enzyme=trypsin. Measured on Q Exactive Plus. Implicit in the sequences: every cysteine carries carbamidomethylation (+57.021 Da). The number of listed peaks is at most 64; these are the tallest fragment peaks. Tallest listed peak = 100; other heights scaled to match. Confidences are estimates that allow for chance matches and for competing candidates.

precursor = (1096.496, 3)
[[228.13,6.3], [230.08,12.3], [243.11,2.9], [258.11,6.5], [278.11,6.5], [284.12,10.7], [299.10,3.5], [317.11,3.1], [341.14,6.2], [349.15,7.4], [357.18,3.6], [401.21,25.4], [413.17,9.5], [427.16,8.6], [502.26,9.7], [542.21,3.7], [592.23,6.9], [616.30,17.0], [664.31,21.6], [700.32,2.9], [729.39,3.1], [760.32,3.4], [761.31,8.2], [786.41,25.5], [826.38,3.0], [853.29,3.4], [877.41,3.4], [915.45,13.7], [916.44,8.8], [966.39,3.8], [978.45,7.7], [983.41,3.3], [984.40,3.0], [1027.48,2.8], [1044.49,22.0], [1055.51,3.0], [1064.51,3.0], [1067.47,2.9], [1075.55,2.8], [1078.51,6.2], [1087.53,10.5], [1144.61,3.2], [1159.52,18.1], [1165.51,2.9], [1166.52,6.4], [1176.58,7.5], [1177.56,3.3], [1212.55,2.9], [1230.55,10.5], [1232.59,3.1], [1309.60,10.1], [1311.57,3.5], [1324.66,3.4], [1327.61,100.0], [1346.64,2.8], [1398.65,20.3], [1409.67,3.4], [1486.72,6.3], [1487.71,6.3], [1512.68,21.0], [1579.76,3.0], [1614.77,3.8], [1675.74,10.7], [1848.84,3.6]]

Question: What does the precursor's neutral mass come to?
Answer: 3286.466 Da; that is (m/z − 1.00728) times 3.

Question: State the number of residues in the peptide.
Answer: Its length is 29 residues.

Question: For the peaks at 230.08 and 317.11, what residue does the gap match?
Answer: The difference is 87.03, which corresponds to serine (S), residue mass 87.03.

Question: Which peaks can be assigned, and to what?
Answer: 228.13 = int VQ; 230.08 = b2; 258.11 = int QE; 278.11 = int YN; 284.12 = int PAD; 299.10 = b3-18; 317.11 = b3; 349.15 = int AYN; 357.18 = int VQE; 401.21 = y3; 413.17 = int PADE; 427.16 = b4-18; 502.26 = y4; 542.21 = int PADEE; 592.23 = b5; 616.30 = y5; 664.31 = y12(2+); 729.39 = y6; 786.41 = y7; 853.29 = b7-17; 915.45 = y8; 966.39 = b8-17; 983.41 = b8; 1044.49 = y9; 1159.52 = y10; 1165.51 = b10-18; 1212.55 = y11-18; 1230.55 = y11; 1309.60 = y12-18; 1311.57 = b11; 1327.61 = y12; 1398.65 = y13; 1512.68 = y14; 1675.74 = y15

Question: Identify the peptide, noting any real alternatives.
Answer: DNSQFDYLTVQETAYNAPADEEGINTPER (0.99)

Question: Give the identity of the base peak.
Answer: m/z: 1327.61 | Ion: y12 | Description: the last 12 residues (PADEEGINTPER), charge 1+

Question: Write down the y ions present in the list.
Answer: y3, y4, y5, y6, y7, y8, y9, y10, y11, y12, y13, y14 and y15.

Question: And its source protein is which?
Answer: Eukaryotic translation initiation factor 3 subunit D (PTTT1_LOCUS9640, A0A8J9S1W0), residues 129 to 157.